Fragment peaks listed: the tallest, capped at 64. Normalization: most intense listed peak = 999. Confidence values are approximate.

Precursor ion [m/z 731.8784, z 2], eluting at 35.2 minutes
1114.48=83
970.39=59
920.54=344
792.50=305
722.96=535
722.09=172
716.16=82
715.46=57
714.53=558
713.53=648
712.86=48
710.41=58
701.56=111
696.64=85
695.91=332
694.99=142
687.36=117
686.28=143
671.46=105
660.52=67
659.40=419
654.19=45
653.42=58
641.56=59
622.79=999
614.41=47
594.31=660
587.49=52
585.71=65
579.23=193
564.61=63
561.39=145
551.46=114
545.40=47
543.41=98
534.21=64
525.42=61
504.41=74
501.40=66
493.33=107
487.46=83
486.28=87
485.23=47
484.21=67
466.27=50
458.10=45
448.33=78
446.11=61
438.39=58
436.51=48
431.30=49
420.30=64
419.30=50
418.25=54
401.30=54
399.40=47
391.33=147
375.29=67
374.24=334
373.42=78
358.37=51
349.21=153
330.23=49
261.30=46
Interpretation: VQVDRPPQGHSSR - 90%
PTMs: none; Elemental formula: C60H99N23O20; Matched intensity: 19%; Backbone bonds with an ion: 4 of 12; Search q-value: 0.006; Organism: Mus musculus; Order not shown by the fragments: V1-P7, S11-R13
Matched peaks: y3 = 349.21; y4 = 486.28; y5 = 543.41; y6 = 671.46; b7 = 792.50; b8 = 920.54; b10 = 1114.48; y6-H2O = 653.42; p-H2O 2+ = 722.96

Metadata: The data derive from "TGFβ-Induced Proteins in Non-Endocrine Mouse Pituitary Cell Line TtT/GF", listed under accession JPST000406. Origin (species): Mus musculus. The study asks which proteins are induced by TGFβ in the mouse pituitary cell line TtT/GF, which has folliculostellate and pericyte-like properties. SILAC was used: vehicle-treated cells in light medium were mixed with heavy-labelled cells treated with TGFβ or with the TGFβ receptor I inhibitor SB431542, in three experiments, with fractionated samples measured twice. The sample: strain: TtT/GF; material: cultured cells; silac mix: vehicle (light) and SB431542 TGFβ receptor I inhibitor (heavy); fraction: fraction 23. Digest: trypsin. Instrument: LTQ Orbitrap. Fragments were measured at unit resolution, so match them within 0.5 m/z.